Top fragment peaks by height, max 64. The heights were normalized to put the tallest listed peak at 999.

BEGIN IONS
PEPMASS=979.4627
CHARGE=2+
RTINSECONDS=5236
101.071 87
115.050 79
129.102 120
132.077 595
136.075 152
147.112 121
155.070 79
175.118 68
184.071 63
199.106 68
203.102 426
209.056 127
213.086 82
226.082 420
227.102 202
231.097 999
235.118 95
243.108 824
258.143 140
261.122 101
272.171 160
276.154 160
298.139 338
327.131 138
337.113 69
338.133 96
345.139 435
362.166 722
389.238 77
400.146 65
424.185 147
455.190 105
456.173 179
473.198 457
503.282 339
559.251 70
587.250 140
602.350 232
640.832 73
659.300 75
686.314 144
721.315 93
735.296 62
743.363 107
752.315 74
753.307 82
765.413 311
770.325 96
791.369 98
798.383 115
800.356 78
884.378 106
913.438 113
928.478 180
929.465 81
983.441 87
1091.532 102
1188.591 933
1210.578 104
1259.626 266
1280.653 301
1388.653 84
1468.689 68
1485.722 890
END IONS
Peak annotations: {"immonium Q": 101.071, "y1-H2O": 129.102, "immonium Y": 136.075, "y1": 147.112, "internal PE-CO": 199.106, "a2": 203.102, "b2-H2O": 213.086, "internal PE": 227.102, "b2": 231.097, "internal NQ": 243.108, "y2-H2O": 258.143, "internal PY": 261.122, "y2": 276.154, "internal PEA": 298.139, "b3-H2O": 327.131, "b3": 345.139, "y3": 389.238, "internal PYY": 424.185, "b4-H2O": 455.190, "b4-NH3": 456.173, "b4": 473.198, "y4": 503.282, "internal PYYY": 587.250, "y5": 602.350, "internal PYYYV": 686.314, "internal PEAPYY": 721.315, "y12^2": 743.363, "b7-H2O": 752.315, "b7-NH3": 753.307, "y6": 765.413, "b7": 770.325, "y13-H2O^2": 798.383, "internal PYYYVN": 800.356, "y7": 928.478, "y8": 1091.532, "y9": 1188.591, "y10": 1259.626, "y12-NH3": 1468.689, "y12": 1485.722}
First choice: TENQPEAPYYYVNIEK
Estimated confidence: 99%
Modified residues: none
Molecular formula: C89H128N20O30
Calculated mass: 1956.9105 Da
Precursor error: +0.2 ppm
Bonds covered: 13 of 15
Protein match: XK-related protein 3 (XKR3, Q5GH77)
Protein positions: 413-428

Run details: The specimen is from Homo sapiens. Recorded for this sample: material: ejaculated spermatozoa. Protease for the digest: trypsin. Peptides were fragmented with HCD.